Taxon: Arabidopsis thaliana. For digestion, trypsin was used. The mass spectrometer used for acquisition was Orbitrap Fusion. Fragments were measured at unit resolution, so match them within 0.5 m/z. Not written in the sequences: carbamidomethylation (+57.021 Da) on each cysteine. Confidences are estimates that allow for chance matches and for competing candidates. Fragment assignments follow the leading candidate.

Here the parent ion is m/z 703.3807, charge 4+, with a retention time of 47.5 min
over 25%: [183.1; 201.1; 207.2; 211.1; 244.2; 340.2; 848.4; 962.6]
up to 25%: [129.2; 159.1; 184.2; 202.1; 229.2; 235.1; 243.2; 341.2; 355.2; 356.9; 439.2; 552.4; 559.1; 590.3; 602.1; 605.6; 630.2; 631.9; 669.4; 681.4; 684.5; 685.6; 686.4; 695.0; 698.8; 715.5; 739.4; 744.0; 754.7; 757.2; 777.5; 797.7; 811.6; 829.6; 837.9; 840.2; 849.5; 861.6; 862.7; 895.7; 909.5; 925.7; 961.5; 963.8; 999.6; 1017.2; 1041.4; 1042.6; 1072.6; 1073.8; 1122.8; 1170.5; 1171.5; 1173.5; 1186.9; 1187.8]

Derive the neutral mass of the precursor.
The expression (m/z − 1.00728) × 4 evaluates to 2809.494 Da.

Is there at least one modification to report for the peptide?
No modification to report.

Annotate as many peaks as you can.
mz,ion
159.1,immonium W
201.1,a2
211.1,b2-H2O
229.2,b2
244.2,y2
355.2,y3-H2O
439.2,b4
602.1,y10++
630.2,y5
681.4,b12-H2O++
777.5,y6
837.9,y14++
848.4,y7
849.5,y7 13C
909.5,b8
925.7,b16++
961.5,y8
1072.6,y18++
1186.9,y20++

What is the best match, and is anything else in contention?
DIPIEVLELDNKNDKIIAFAWEPK
Confidence in the match: secure, 99%

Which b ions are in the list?
b2, b4, b8 and b16.

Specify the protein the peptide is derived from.
Eukaryotic translation initiation factor 3 subunit B (TIF3B1, Q9C5Z1), residues 448 to 471 (not unique: other genes encoding it, 4).

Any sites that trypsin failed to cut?
2 in total, after K12 and K15.

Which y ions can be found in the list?
y2, y5, y6, y7, y8, y10, y14, y18 and y20.